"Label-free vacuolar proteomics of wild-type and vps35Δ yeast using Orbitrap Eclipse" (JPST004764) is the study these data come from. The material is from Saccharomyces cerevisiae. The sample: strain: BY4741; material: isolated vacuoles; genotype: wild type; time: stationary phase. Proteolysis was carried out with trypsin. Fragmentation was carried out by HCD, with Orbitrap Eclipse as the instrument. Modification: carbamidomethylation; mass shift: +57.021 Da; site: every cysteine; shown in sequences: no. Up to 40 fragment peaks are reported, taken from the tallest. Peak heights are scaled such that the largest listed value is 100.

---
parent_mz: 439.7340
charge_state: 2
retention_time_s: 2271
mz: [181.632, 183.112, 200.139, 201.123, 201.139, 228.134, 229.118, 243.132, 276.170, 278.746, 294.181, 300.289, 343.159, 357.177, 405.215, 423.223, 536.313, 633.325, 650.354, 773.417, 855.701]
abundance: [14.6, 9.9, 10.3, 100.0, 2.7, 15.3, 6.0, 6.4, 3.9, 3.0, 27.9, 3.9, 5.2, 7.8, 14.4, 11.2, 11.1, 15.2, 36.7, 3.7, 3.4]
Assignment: DLNIEFK
Certainty: very high
Other possibilities: none in contention
Modified residues: none
Bond coverage: 4 of 6
Protein match: ATP-dependent bile acid permease (YBT1, P32386)
Protein's organism: Saccharomyces cerevisiae
Neutral mass: 877.453 Da
Residues the ladder does not order: D1-L2, F6-K7
Fragment ions:
y2: 294.181
y3: 423.223
y4: 536.313
y5: 650.354
b2: 229.118
b3: 343.159
y2-H2O: 276.170
y3-H2O: 405.215
y5-NH3: 633.325
a2: 201.123
int. LN-CO: 200.139
int. LN: 228.134
int. IE: 243.132
int. NIE: 357.177